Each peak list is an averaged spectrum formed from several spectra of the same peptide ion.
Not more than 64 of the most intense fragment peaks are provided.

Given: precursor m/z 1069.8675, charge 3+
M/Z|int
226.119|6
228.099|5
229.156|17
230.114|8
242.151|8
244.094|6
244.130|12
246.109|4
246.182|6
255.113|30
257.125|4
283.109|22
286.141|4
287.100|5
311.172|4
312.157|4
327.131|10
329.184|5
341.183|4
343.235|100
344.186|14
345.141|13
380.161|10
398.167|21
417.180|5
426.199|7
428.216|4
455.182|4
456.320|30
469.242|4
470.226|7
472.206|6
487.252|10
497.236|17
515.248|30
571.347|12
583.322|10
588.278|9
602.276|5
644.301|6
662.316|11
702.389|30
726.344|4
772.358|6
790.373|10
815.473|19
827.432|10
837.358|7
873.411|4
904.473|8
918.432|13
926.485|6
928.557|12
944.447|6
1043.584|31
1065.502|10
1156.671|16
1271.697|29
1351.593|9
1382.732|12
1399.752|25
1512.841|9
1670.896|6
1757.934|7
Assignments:
226.12,internal VSG-H2O
228.10,internal SGT-H2O
229.16,y2-NH3
230.11,b3
242.15,internal LQ
244.09,internal QD
244.13,internal VSG
246.11,internal SGT
246.18,y2
257.13,internal QQ
286.14,internal DAV
287.10,internal GGGD
327.13,b4-H2O
343.24,y3
345.14,b4
398.17,b5-H2O
456.32,y4
472.21,internal QDID
487.25,a6
497.24,b6-H2O
515.25,b6
571.35,y5
644.30,b7-H2O
662.32,b7
702.39,y6
772.36,b8-H2O
790.37,b8
815.47,y7
918.43,b9
928.56,y8
1043.58,y9
1065.50,b10
1156.67,y10
1271.70,y11
1351.59,b14
1382.73,y12-NH3
1399.75,y12
1512.84,y13
1670.90,y15
1757.93,y16
Likeliest peptide: SAADAVFQQFGGGDVSGTLQDIDLIMDIPVK
P(correct): 0.99
Could also be: none close
Modifications: none
Theoretical neutral mass: 3206.5805 Da
Matched intensity: 76%
Backbone bonds with an ion: 22 of 30
Order not fixed by the main ion series: S1-A3, A5-V6, G11-D14, G17-T18, V30-K31

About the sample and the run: Material from Escherichia coli was analysed. Fragment ions were generated by HCD.